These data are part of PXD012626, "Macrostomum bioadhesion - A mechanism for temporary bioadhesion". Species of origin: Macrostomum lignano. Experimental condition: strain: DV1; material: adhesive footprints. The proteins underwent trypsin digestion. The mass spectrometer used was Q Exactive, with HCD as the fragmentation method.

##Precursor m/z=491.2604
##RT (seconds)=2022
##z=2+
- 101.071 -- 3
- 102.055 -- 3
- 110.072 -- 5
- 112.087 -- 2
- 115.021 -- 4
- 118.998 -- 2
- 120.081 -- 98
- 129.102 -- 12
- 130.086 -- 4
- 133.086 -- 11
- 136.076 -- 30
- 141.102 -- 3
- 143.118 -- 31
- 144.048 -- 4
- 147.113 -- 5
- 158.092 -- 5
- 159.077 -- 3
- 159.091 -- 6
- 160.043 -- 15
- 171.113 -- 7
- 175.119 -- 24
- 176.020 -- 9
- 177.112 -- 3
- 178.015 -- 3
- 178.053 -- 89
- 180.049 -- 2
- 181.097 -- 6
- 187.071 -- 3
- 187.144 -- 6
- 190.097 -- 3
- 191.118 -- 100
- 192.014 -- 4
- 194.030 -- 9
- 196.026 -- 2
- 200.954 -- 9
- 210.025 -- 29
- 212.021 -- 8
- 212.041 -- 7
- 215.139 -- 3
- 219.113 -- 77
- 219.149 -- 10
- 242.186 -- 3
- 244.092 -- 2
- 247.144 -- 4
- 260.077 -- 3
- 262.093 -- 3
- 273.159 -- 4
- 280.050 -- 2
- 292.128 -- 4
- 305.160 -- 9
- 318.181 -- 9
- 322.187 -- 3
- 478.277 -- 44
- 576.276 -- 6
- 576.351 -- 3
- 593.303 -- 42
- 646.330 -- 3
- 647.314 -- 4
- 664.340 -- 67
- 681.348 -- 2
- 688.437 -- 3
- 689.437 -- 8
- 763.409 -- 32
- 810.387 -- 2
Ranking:
- AFVAN[Deamidated]GVFR, probability 99%
Mods: deamidation on N5 | Molecular formula: C46H68N12O12 | Precursor error: -1.7 ppm | Matched intensity: 63% | Bond coverage: 6 of 8 | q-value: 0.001 | Precursor neutral mass: 980.506 Da | Order taken from the database: A1-F2, G6-V7
Fragment matches: 191.118 = a2+, 120.081 = imm(F), 219.113 = b2+, 664.340 = y6+, 478.277 = y4+, 593.303 = y5+, 763.409 = y7+, 143.118 = VA-CO internal, 175.119 = y1+, 219.149 = FV-CO internal, 318.181 = b3+, 305.160 = y2-NH3+, 171.113 = VA internal, 576.276 = y5-NH3+, 158.092 = y1-NH3+, 247.144 = FV internal, 647.314 = y6-NH3+, 187.071 = AN[Deamidated] internal, 322.187 = y2+, 159.077 = AN[Deamidated]-CO internal, 112.087 = imm(R-NH3), 244.092 = AN[Deamidated]G internal